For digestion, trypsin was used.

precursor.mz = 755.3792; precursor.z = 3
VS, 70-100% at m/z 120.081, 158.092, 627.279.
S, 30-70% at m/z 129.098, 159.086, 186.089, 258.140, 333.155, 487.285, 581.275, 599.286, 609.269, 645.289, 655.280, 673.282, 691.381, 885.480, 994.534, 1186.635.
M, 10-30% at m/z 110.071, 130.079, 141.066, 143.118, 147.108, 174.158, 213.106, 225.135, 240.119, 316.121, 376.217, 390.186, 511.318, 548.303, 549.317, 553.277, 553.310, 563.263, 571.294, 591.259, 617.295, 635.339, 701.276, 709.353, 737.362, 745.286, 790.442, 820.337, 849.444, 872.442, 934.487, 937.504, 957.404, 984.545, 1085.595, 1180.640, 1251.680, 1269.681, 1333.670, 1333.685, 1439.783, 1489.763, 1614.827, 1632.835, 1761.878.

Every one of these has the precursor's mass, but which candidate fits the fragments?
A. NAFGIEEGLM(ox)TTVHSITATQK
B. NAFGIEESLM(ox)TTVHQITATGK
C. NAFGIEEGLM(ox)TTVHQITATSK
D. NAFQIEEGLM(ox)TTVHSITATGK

A
Matched b and y ions per candidate: 11 for A, 5 for B, 9 for C and 3 for D.

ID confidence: high, 99%
Peak labels: imm. F at 120.081 | a2 at 158.092 | y8 at 885.480 | b2 at 186.089 | y2-NH3 at 258.140 | b3 at 333.155 | y11 at 1186.635 | y16 at 1761.878 | y10 at 1085.595 | y5 at 548.303 | y12-CH4SO at 1269.681 | y9 at 984.545 | y15 at 1632.835 | y16-H2O²⁺ at 872.442 | y12 at 1333.685 | imm. H at 110.071 | y3 at 376.217 | y14-CH4SO at 1439.783 | y15-H2O at 1614.827